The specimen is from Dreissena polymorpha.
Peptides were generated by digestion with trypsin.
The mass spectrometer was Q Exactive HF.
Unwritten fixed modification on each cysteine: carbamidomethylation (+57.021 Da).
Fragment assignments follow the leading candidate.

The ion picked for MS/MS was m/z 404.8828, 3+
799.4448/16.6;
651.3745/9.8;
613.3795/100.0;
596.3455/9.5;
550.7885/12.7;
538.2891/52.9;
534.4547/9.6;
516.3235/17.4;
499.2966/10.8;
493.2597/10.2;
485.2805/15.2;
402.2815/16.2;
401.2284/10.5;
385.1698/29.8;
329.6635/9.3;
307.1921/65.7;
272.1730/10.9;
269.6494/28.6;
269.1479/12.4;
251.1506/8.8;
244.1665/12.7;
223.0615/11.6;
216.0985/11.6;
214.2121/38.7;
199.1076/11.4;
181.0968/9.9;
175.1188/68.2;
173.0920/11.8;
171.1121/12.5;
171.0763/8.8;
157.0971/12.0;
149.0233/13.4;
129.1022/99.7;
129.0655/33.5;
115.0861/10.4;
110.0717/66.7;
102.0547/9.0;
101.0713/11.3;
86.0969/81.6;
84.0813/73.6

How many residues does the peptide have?
It contains 12 residues.

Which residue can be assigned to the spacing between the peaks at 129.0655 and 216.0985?
The peaks are 87.0330 apart, matching serine (S) with residue mass 87.0320.

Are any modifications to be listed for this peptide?
Negative.

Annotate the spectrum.
imm. K-NH3 (84.08), a2 (101.07), b2 (129.07), y1-H2O (129.10), b3 (216.10), y5++ (307.19), int. PTAD (385.17), y3 (402.28), y4-NH3 (499.30), y4 (516.32), y5-NH3 (596.35), y5 (613.38), y7 (799.44)

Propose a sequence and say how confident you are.
AGSPTADPNVRK (99%)

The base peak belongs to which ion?
m/z 613.3795 is labelled y5, which refers to the last 5 residues (PNVRK), charge 1+.